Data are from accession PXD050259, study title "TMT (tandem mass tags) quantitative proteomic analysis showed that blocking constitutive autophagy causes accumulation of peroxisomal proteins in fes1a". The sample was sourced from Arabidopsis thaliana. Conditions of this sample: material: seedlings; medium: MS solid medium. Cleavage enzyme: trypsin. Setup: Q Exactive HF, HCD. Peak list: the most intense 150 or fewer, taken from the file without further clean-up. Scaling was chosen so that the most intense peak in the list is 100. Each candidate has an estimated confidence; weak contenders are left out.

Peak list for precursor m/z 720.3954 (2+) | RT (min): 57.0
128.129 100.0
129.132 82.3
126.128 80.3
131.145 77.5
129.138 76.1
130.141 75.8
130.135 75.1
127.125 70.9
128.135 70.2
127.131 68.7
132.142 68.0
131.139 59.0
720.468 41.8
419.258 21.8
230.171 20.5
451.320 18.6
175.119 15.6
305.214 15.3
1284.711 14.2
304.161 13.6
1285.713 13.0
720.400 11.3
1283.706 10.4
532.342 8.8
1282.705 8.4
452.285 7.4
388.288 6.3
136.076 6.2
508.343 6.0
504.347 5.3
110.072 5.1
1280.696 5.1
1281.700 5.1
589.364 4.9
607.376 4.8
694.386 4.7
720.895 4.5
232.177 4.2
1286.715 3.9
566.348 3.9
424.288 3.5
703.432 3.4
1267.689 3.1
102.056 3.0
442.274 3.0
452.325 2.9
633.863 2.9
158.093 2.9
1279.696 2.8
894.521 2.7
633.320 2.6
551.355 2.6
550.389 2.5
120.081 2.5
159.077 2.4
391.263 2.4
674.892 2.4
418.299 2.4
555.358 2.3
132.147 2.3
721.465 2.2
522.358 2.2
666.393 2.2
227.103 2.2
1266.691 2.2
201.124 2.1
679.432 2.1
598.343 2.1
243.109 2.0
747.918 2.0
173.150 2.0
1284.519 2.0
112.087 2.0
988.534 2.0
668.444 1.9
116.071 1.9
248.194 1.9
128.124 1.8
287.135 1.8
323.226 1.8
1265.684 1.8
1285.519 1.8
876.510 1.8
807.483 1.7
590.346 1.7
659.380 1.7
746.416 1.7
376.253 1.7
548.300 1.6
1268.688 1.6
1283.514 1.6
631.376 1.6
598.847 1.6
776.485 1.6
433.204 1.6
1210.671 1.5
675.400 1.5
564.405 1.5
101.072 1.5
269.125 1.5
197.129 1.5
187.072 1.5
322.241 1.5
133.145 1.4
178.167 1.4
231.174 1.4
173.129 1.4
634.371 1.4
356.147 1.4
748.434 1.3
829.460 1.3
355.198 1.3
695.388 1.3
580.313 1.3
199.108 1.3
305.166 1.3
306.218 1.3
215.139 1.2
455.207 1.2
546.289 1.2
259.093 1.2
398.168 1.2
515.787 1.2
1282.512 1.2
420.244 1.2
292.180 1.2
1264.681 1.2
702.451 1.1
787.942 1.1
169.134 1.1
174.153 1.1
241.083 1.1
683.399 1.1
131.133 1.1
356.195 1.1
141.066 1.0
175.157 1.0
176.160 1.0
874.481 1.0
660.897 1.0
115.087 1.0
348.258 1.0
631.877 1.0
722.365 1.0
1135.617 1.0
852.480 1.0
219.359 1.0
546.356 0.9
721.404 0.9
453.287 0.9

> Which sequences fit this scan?
[TMTpro]-FNQLSIEER 99%

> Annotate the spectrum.
101.072: Q immonium | 102.056: E immonium | 112.087: R-NH3 immonium | 120.081: F immonium | 126.128: reporter | 127.125: reporter | 127.131: reporter | 128.124: reporter | 128.129: reporter | 128.135: reporter | 129.132: reporter | 129.138: reporter | 130.135: reporter | 130.141: reporter | 131.133: reporter | 131.139: reporter | 131.145: reporter | 132.142: reporter | 132.147: reporter | 133.145: reporter | 158.093: y1-NH3 | 175.119: y1 | 287.135: y2-NH3 | 304.161: y2 | 305.166: y2 iso1 | 305.214: whole tag | 306.218: whole tag iso1 | 424.288: a1 | 433.204: y3 | 452.285: b1 | 453.287: b1 iso1 | 546.289: y4 | 633.320: y5 | 666.393: a3 | 694.386: b3 | 695.388: b3 iso1 | 720.400: parent++ | 720.895: parent++ iso1 | 746.416: y6 | 1265.684: b8 | 1266.691: b8 iso1 | 1267.689: b8 iso2 | 1268.688: b8 iso3

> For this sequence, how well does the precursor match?
Since the calculated m/z is 720.3943, the error works out to +1.5 ppm.